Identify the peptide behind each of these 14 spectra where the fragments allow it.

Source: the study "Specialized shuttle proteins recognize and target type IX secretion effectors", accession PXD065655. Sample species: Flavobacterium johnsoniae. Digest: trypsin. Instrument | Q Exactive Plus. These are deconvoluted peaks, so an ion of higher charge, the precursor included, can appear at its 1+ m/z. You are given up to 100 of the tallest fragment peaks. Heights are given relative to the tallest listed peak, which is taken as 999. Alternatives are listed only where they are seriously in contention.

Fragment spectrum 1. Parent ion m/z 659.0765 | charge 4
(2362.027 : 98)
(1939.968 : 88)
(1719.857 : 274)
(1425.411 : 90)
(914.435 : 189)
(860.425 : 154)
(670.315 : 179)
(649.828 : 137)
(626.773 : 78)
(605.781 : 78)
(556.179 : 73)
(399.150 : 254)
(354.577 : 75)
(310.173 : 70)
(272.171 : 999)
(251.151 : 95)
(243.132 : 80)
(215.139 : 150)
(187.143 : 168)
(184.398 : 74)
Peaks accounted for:
y2 272.17
b15 1719.86
int PADD 399.15
y8 914.44
y6 670.32
int LT-CO 187.14
b15^2 860.43
int LT 215.14
b2 251.15
ID: HLTVLHTNDVHSHIDPFPADDPR
Certainty: about even, 60%
Next best: another sequence or form (about even, 40%)

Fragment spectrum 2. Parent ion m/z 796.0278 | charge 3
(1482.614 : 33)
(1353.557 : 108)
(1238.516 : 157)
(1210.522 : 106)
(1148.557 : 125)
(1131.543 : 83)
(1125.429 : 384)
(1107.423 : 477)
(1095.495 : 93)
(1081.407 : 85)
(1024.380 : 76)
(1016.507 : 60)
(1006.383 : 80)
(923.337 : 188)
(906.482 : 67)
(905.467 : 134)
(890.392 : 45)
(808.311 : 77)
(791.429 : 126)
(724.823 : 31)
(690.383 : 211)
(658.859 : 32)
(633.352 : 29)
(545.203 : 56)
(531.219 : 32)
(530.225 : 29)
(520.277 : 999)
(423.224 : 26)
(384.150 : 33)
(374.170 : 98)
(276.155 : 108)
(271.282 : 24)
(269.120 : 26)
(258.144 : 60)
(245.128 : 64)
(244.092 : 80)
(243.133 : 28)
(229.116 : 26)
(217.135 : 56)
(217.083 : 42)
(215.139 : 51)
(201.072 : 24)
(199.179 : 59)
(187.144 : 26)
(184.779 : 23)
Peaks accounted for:
y4 520.28
b9-H2O 1107.42
b9 1125.43
y6 690.38
b7 923.34
b10 1238.52
y8 905.47
y7 791.43
y10 1148.56
b11 1353.56
y2 276.16
a10 1210.52
int PFE 374.17
y10-NH3 1131.54
b8-H2O 1006.38
int DQ 244.09
b6 808.31
b8 1024.38
int PF 245.13
y9-NH3 1016.51
y2-H2O 258.14
int PF-CO 217.14
int TI 215.14
a2 217.08
y5 633.35
b4 530.23
int ID 229.12
int TI-CO 187.14
y3 423.22
ID: DEERYDDTTIDQNTGLPFEK
Certainty: almost certain, 99%
Formula: C101H152N26O41; Monoisotopic mass: 2385.0608 Da; Precursor mass error: +0.3 ppm; Protein's organism: Flavobacterium johnsoniae; Stretches of unproven order: D1-R4, Y5-D6, E19-K20

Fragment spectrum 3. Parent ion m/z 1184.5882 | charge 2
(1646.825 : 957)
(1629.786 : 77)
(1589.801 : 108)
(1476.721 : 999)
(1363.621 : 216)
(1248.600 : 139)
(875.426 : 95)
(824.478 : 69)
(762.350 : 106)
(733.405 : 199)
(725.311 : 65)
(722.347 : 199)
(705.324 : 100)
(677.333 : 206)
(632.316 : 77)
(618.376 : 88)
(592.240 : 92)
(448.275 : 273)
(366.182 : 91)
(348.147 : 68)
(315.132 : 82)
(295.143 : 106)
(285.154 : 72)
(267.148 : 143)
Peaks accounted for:
y14 1476.72
y16 1646.83
y4 448.28
y13 1363.62
b6 722.35
y7 733.41
a2 267.15
y12 1248.60
y15 1589.80
b2 295.14
b7-NH3 762.35
b6-NH3 705.32
b8-NH3 875.43
b5-NH3 592.24
b3 366.18
y6 618.38
y16-NH3 1629.79
int NLG 285.15
ID: FFAENLGILDNNTADDAVTTVK
Certainty: highly likely, 90%
Formula: C104H162N26O37; Monoisotopic mass: 2367.1594 Da; Precursor mass error: +1.0 ppm; Protein's organism: Flavobacterium johnsoniae; Stretches of unproven order: E4-L6, N11-D15, A17-V18, T19-K22

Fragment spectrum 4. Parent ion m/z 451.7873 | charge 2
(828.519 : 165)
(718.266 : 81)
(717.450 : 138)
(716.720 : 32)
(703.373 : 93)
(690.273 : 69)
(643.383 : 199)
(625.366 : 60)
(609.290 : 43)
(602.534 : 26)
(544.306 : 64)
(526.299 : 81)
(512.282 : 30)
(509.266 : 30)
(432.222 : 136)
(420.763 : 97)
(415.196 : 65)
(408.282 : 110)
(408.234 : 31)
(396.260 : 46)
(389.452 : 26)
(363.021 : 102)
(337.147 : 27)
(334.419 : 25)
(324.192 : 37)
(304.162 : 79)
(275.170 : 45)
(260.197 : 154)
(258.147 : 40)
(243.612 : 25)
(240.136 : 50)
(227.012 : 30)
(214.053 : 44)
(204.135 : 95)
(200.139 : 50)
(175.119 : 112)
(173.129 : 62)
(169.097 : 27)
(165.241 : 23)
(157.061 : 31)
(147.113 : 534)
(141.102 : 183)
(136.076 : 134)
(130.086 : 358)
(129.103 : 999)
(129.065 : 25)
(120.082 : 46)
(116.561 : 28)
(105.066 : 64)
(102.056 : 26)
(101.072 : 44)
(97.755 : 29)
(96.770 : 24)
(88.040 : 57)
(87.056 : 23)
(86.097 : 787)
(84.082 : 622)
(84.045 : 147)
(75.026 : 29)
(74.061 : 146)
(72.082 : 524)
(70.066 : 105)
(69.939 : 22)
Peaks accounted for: none made
ID: not identified

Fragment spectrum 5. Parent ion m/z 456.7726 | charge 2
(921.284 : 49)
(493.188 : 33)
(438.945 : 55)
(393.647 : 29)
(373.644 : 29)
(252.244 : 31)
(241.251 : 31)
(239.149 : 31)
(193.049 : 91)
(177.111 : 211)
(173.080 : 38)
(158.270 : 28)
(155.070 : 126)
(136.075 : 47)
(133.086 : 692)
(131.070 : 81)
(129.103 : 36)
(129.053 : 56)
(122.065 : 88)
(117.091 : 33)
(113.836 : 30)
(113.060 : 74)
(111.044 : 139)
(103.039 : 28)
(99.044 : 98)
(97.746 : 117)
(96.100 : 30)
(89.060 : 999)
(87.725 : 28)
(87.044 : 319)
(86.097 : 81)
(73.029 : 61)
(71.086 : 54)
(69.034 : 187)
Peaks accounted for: none made
ID: unknown

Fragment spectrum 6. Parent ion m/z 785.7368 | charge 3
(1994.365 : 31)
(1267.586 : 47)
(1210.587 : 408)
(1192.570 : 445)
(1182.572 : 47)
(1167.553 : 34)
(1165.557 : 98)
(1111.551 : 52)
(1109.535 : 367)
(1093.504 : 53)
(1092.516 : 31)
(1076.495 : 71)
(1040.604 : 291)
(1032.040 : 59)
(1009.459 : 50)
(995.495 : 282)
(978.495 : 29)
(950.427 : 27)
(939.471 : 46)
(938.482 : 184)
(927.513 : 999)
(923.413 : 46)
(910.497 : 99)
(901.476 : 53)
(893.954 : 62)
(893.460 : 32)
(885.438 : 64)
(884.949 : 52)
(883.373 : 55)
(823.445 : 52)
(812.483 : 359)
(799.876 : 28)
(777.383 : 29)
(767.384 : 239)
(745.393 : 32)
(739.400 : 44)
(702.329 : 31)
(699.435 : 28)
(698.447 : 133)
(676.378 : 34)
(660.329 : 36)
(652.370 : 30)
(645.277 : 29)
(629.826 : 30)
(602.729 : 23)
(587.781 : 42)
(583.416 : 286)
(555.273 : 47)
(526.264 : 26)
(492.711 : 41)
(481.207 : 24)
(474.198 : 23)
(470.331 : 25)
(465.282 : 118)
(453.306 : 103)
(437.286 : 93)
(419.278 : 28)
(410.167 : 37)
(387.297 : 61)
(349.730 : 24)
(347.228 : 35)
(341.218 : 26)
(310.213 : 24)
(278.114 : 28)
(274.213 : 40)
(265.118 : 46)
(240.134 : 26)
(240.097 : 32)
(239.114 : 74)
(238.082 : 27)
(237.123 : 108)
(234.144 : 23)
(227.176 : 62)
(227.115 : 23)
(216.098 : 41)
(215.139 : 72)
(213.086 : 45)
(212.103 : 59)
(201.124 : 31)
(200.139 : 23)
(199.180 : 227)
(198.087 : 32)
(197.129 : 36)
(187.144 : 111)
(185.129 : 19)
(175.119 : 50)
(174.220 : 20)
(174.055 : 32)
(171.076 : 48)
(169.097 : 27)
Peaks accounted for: none made
ID: no peptide assigned

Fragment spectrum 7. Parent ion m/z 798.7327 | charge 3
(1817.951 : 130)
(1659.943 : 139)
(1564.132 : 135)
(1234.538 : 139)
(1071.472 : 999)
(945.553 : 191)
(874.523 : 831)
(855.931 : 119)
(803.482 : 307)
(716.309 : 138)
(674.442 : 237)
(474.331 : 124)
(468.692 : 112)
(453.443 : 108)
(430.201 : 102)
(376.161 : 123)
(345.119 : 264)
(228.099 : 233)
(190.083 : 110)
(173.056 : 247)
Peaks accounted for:
b10 1071.47
y8 874.52
y7 803.48
y6 674.44
y9 945.55
b11 1234.54
b13-H2O^2 716.31
y4 474.33
ID: FGSAEHIEEAYNTAAESITLLK
Certainty: highly likely, 90%
Formula: C106H164N26O37; Monoisotopic mass: 2393.1751 Da; Precursor mass error: +0.5 ppm; Protein's organism: Flavobacterium johnsoniae; Stretches of unproven order: F1-A10, N12-T13, S17-I18, T19-K22

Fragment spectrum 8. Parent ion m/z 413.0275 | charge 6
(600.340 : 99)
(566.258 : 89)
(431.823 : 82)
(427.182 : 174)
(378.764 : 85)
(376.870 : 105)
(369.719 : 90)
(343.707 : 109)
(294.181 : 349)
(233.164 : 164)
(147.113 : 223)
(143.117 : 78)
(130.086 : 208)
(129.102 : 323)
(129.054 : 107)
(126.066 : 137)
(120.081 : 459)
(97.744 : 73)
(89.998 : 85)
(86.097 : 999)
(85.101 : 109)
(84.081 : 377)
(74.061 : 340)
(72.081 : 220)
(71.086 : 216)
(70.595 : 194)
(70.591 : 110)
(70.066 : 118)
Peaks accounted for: none made
ID: no peptide assigned

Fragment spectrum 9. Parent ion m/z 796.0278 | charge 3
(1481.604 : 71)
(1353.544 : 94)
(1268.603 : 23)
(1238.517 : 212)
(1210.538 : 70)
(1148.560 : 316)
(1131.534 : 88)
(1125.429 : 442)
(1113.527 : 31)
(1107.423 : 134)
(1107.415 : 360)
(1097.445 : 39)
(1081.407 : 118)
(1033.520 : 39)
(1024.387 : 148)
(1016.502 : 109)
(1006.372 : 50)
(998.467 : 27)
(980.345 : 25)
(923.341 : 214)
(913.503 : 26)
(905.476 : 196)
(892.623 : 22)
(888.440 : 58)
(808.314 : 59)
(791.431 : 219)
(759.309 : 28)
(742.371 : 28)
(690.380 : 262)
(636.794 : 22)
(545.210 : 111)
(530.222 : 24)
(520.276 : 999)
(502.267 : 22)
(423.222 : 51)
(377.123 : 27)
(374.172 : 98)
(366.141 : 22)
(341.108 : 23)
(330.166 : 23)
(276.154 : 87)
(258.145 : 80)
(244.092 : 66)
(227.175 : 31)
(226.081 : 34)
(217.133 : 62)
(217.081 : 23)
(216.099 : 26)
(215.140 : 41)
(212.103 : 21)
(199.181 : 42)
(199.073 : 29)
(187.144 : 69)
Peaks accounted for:
y4 520.28
b9 1125.43
y10 1148.56
y6 690.38
y7 791.43
b7 923.34
b10 1238.52
y8 905.48
b8 1024.39
b9-H2O 1107.42
y9-NH3 1016.50
int PFE 374.17
b11 1353.54
y10-NH3 1131.53
y2 276.15
y2-H2O 258.15
b12 1481.60
int TI-CO 187.14
int DQ 244.09
b6 808.31
y8-NH3 888.44
y3 423.22
b8-H2O 1006.37
int TI 215.14
a9 1097.45
y9 1033.52
y17-NH3^2 998.47
int NT 216.10
b4 530.22
a2 217.08
int TID 330.17
y4-H2O 502.27
ID: DEERYDDTTIDQNTGLPFEK
Certainty: almost certain, 99%
Formula: C101H152N26O41; Monoisotopic mass: 2385.0608 Da; Precursor mass error: +0.3 ppm; Protein's organism: Flavobacterium johnsoniae; Stretches of unproven order: D1-R4, Y5-D6, G15-L16, E19-K20

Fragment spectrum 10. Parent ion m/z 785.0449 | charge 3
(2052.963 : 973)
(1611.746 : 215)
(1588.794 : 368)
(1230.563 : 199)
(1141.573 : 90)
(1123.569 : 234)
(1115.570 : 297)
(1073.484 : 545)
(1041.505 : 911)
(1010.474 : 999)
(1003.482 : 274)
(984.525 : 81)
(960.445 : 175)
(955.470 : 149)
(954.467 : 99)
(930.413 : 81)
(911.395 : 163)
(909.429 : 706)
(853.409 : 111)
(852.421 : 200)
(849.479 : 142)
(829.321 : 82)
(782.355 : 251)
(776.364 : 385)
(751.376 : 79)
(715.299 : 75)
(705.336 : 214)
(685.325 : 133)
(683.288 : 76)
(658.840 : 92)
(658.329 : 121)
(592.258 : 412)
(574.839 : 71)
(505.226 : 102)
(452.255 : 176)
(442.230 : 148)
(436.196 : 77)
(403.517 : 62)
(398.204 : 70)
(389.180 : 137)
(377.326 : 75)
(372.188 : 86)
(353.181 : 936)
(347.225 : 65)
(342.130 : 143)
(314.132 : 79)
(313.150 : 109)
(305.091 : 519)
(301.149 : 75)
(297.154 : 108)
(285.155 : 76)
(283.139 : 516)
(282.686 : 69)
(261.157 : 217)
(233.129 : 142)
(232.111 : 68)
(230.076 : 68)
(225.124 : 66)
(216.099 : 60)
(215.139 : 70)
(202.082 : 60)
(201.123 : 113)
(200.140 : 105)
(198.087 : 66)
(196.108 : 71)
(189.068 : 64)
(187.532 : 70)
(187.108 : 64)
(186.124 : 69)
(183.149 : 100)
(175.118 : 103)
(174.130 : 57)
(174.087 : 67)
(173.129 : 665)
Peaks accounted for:
y9 1010.47
y18 2052.96
y6^2 353.18
y8 909.43
int IS-CO 173.13
b3-H2O 283.14
y5 592.26
y10 1123.57
y2 261.16
y14 1611.75
y6 705.34
y7 852.42
b11 1230.56
int KPSE 442.23
int PED 342.13
int IS 201.12
y4 505.23
y3-H2O 372.19
b14^2 751.38
int PSE 314.13
b3 301.15
int LT 215.14
b4 398.20
int GK 186.12
int IS-CO iso1 174.13
ID: DGKPSEKPEDFLTGFISDENK
Certainty: almost certain, 99%
Formula: C103H157N25O38; Monoisotopic mass: 2352.1121 Da; Precursor mass error: +0.3 ppm; Protein's organism: Flavobacterium johnsoniae; Stretches of unproven order: D1-K3, S5-K7, P8-F11, D18-E19, N20-K21

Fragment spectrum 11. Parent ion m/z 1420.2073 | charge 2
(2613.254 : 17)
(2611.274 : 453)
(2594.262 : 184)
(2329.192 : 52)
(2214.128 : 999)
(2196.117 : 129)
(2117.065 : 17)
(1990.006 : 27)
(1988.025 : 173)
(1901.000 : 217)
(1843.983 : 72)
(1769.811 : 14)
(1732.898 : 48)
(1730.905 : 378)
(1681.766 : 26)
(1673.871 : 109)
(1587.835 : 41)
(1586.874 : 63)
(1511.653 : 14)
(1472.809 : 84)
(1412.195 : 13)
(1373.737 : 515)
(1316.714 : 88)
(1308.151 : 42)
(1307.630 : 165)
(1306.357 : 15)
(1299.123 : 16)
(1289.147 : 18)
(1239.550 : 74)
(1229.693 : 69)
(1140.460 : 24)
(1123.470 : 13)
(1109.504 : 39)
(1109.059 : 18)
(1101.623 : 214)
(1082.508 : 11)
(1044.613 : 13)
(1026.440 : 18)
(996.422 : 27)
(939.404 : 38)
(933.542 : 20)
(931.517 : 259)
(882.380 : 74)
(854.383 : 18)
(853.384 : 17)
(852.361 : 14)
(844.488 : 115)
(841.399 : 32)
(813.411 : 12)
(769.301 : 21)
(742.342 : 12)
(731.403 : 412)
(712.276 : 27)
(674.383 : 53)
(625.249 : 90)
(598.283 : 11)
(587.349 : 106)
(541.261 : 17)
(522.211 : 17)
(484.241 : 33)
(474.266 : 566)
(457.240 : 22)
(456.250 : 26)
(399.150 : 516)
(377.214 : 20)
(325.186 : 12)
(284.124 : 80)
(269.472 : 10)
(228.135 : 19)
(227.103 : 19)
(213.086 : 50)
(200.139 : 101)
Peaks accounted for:
y23 2214.13
y4 474.27
int PDAD 399.15
y14 1373.74
y7 731.40
y18 1730.91
y9 931.52
y20 1901.00
y11 1101.62
y27-H2O 2594.26
y21 1988.03
y23-H2O 2196.12
y8 844.49
y17 1673.87
y5 587.35
a2 200.14
int PDADPE 625.25
y13 1316.71
y15 1472.81
int PDA 284.12
y19 1843.98
y12 1229.69
y6 674.38
y24 2329.19
int PD 213.09
b11 1109.50
b9 939.40
int PESGL 484.24
b10 996.42
y4-H2O 456.25
y4-NH3 457.24
y3 377.21
int PE 227.10
b2 228.14
y22 2117.07
int PESGLG 541.26
b8 852.36
y10 1044.61
b3 325.19
ID: NIPDADPESGLGSNVGSQGLSIGSLPTTR
Certainty: almost certain, 99%
Formula: C118H195N35O46; Monoisotopic mass: 2838.3995 Da; Precursor mass error: +0.2 ppm; Protein's organism: Flavobacterium johnsoniae; Stretches of unproven order: N1-I2, D4-A5, S13-N14, T27-R29

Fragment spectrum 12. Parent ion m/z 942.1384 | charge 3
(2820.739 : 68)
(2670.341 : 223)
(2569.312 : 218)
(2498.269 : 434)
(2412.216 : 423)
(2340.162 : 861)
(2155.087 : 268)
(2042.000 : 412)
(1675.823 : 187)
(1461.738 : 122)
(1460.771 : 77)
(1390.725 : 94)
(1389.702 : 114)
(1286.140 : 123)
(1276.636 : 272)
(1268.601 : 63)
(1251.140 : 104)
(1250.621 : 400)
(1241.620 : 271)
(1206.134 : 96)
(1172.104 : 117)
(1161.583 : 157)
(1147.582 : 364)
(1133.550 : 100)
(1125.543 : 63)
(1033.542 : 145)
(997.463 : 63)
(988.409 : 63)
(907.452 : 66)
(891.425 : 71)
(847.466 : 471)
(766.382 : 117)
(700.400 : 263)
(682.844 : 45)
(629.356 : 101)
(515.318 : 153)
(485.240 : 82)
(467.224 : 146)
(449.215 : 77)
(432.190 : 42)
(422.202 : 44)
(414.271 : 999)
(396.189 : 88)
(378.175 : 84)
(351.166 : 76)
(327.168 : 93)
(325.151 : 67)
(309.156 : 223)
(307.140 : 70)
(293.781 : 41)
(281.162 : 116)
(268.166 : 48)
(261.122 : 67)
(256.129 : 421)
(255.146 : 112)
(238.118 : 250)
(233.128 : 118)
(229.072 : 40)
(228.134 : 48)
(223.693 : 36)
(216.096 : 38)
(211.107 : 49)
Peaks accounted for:
y4 414.27
y22 2340.16
y8 847.47
y24 2498.27
b3 256.13
y19 2042.00
y10 1147.58
y11 1276.64
y20 2155.09
y7 700.40
b3-H2O 238.12
y26 2670.34
b4-H2O 309.16
y25 2569.31
y15 1675.82
y22-H2O^2 1161.58
y5 515.32
b6-H2O 467.22
y9 1033.54
b9-NH3 766.38
y12 1389.70
y6 629.36
y21-NH3^2 1133.55
b4 327.17
b5-H2O 396.19
b6 485.24
y13 1460.77
int PGL 268.17
a3 228.13
b15^2 682.84
int SQ 216.10
ID: GPTASAGQLGATHSQALENWFANTPGLK
Certainty: almost certain, 99%
Formula: C124H190N36O40; Monoisotopic mass: 2823.3940 Da; Precursor mass error: -0.2 ppm; Stretches of unproven order: G1-P2, S5-A6, G7-Q8, G10-H13, S14-Q15, P25-K28

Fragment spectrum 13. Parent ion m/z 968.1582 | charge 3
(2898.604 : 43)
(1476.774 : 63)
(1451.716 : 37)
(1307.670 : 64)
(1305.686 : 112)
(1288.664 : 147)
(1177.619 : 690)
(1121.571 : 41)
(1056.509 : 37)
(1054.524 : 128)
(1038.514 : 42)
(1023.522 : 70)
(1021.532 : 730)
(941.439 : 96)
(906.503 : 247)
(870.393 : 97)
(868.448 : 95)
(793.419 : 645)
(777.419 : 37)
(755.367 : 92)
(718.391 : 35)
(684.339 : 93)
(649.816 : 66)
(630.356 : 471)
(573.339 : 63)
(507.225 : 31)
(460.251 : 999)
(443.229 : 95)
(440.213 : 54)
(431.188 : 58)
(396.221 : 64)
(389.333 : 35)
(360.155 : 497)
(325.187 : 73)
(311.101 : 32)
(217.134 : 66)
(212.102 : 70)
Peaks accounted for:
y4 460.25
y9 1021.53
y11 1177.62
y7 793.42
int PFD 360.16
y6 630.36
y8 906.50
y12-NH3 1288.66
b10 1054.52
y12 1305.69
b8 870.39
b9 941.44
y4-NH3 443.23
int PFDPNI 684.34
int PNI 325.19
int PN 212.10
int PNIA 396.22
y5 573.34
b4 431.19
int DPNI 440.21
ID: DAPFDPNIALSTGQGLQGVDIYGLPSTR
Certainty: highly likely, 90%
Formula: C128H200N34O43; Monoisotopic mass: 2901.4509 Da; Precursor mass error: +0.7 ppm; Stretches of unproven order: D1-F4, D5-I8, S11-L16, G18-V19, P25-R28

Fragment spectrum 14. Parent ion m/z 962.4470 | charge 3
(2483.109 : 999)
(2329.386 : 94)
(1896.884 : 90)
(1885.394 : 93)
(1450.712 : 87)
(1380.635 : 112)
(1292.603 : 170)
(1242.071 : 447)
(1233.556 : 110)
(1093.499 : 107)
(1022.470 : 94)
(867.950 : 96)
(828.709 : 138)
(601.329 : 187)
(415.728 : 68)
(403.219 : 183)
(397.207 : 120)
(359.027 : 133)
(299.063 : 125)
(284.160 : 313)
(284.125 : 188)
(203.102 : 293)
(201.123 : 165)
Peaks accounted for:
y22 2483.11
y22^2 1242.07
b3-H2O 284.16
b2 203.10
int PAD 284.13
y5 601.33
b4 403.22
y23^2 1292.60
int TV 201.12
int PADL 397.21
y12 1380.64
y22-NH3^2 1233.56
y9 1093.50
y8 1022.47
ID: TTVTPADLTFQNTDTGEAFNC[+57.0215]PDNKK
Certainty: highly likely, 90%
Formula: C122H189N33O46S; Monoisotopic mass: 2884.3185 Da; Precursor mass error: +0.2 ppm; Protein's organism: Flavobacterium johnsoniae; Stretches of unproven order: P5-D14, T15-E17, F19-C21, P22-K26